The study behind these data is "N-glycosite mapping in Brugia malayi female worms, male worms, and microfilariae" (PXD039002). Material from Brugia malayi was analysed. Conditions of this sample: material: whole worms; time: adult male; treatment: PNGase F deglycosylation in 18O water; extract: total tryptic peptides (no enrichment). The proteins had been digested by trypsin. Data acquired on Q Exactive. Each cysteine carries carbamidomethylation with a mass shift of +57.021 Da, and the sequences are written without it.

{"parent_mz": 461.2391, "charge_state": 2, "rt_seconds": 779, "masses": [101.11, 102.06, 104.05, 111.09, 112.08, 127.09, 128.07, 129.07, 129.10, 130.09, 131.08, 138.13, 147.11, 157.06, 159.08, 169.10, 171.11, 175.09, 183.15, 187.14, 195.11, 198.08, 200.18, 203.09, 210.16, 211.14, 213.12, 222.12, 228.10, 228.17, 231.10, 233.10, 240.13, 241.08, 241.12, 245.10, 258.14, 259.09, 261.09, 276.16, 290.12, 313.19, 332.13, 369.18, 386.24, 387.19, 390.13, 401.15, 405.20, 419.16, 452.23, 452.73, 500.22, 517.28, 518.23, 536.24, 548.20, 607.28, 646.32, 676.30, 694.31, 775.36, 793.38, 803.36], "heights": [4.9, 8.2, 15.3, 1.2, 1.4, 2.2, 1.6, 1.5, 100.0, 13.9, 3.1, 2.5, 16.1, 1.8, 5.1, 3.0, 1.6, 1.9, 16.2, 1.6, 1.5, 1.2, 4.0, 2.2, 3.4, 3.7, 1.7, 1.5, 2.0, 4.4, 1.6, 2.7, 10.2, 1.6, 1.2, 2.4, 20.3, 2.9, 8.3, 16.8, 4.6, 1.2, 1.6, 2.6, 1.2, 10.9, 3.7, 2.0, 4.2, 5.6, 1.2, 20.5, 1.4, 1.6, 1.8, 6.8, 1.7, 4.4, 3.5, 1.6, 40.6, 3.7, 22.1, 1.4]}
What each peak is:
- 101.11: a1
- 102.06: Imm-E
- 104.05: Imm-M
- 129.10: y1-H2O
- 130.09: y1-NH3
- 131.08: SA-CO internal
- 147.11: y1
- 159.08: SA internal
- 175.09: AM-CO internal
- 200.18: a2
- 203.09: AM internal
- 210.16: b2-H2O
- 211.14: b2-NH3
- 228.17: b2
- 231.10: EE-CO internal
- 233.10: ME-CO internal
- 241.08: EE-H2O internal
- 258.14: y2-H2O
- 259.09: EE internal
- 261.09: ME internal
- 276.16: y2
- 290.12: SAM internal
- 332.13: AME internal
- 386.24: b4
- 387.19: y3-H2O
- 390.13: MEE internal
- 405.20: y3
- 419.16: SAME internal
- 452.23: p-H2O(2+)
- 452.73: p-NH3(2+)
- 517.28: b5
- 518.23: y4-H2O
- 536.24: y4
- 607.28: y5
- 646.32: b6
- 676.30: y6-H2O
- 694.31: y6
- 775.36: b7
- 793.38: y7
Plausible peptides:
- KVSAMEEK [0.99]
PTMs: none; Theoretical neutral mass: 920.4637 Da; Mass error: -0.1 ppm; Bond coverage: 7 of 7; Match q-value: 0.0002; Protein match: Bm5950, isoform a (Bm5950, A0A0J9XPZ5); Position in protein: 469-476; Precursor neutral mass: 920.464 Da